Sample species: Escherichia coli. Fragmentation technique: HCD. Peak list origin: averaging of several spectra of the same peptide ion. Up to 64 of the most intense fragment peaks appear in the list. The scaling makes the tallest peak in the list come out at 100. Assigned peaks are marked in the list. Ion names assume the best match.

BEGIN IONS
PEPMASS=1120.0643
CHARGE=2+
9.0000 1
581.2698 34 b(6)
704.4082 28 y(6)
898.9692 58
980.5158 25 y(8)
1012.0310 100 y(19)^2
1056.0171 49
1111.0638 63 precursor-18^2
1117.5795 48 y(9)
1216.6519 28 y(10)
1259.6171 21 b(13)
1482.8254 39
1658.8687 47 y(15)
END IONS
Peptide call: TDAGVHGTGQVVHFETTAQRK
Est. probability: 90%
Mods: none
Formula: C95H151N31O32